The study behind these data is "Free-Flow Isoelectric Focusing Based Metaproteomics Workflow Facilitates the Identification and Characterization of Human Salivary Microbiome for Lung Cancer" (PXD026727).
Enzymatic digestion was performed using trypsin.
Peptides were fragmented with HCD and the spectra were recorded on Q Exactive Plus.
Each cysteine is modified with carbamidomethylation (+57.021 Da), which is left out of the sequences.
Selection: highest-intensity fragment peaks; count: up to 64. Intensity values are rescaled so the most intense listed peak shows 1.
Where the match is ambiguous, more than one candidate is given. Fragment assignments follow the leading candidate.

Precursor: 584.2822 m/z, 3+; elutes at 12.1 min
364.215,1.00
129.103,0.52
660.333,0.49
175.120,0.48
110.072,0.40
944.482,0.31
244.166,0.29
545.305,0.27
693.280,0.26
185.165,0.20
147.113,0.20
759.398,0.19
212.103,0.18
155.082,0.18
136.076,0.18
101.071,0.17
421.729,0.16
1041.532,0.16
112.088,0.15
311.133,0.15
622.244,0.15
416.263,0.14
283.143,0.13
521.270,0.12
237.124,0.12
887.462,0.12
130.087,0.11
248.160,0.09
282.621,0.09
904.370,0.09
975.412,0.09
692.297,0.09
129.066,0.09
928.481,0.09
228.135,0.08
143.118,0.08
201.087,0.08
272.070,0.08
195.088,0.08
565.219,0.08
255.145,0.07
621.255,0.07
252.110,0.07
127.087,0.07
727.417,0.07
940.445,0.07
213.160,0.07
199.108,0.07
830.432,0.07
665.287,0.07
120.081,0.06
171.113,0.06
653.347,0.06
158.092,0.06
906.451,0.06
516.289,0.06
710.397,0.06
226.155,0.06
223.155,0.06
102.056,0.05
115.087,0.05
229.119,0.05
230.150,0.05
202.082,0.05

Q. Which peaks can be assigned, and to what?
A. {"101.071": "a(1)", "102.056": "imm. E", "110.072": "imm. H", "112.088": "imm. R-NH3", "127.087": "internal-PG-CO", "129.066": "internal-GA", "143.118": "internal-AV-CO", "155.082": "internal-PG", "158.092": "y(1)-NH3", "171.113": "internal-AV", "175.120": "y(1)", "195.088": "internal-GH", "212.103": "internal-PGG", "228.135": "internal-GAV", "252.110": "internal-GHG", "272.070": "b(2)-NH3", "282.621": "b(5)-H2O++", "283.143": "internal-GAPG", "311.133": "b(6)-H2O++", "416.263": "y(3)", "521.270": "y(10)++", "545.305": "y(4)", "565.219": "b(5)-NH3", "621.255": "b(6)-H2O", "622.244": "b(6)-NH3", "660.333": "y(5)", "692.297": "b(7)-H2O", "693.280": "b(7)-NH3", "759.398": "y(6)", "830.432": "y(7)", "887.462": "y(8)", "904.370": "b(10)-NH3", "944.482": "y(9)", "975.412": "b(11)-NH3", "1041.532": "y(10)"}

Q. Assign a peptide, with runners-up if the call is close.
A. QCVGHGAPGGAVDEQLR 0.99